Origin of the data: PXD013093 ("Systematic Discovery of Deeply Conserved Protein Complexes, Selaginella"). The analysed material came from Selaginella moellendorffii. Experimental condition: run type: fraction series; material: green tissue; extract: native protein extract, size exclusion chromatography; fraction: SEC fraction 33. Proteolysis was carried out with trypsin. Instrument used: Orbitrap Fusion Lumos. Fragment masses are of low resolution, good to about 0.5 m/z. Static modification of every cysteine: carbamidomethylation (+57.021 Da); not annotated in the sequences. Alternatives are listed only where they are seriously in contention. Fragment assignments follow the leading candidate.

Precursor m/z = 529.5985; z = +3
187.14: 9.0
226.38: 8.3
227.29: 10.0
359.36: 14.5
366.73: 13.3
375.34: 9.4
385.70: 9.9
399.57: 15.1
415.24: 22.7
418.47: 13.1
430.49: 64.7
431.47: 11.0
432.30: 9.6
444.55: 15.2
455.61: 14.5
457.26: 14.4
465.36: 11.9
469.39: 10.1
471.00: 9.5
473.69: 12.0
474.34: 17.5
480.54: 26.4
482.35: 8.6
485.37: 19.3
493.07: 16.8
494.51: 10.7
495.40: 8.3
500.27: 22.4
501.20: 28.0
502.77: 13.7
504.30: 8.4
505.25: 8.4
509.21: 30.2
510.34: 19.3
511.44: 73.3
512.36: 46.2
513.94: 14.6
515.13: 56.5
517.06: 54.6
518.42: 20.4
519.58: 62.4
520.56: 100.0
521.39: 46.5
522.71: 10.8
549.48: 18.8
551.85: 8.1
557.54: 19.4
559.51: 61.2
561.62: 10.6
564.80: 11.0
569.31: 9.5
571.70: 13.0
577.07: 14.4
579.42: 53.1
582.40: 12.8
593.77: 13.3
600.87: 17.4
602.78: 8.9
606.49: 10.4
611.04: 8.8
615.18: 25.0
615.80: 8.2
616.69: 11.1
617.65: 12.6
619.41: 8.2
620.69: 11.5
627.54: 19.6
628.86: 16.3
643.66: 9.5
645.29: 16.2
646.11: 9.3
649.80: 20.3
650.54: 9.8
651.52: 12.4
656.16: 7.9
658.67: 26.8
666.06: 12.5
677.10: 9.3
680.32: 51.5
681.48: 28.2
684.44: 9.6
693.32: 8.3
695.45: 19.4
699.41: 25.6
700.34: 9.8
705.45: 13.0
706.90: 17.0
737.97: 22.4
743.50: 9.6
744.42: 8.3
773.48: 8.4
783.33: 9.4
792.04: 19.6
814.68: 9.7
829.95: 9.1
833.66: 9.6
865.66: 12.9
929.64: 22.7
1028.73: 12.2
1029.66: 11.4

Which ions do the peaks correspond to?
{"y4": 430.49, "y5": 559.51, "b9^2": 515.13, "b10^2": 579.42, "y6": 658.67, "b11^2": 615.18, "b8": 929.64, "b4": 485.37, "y3": 359.36, "b9": 1028.73, "b8^2": 465.36, "y11^2": 620.69, "y4 isotope": 431.47, "b12^2": 650.54, "b7": 814.68, "y12^2": 677.10, "y7": 773.48}

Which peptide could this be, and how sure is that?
{"AYLHAEEDVEAALR": "very high"}

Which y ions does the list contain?
y3, y4, y5, y6, y7, y11 and y12.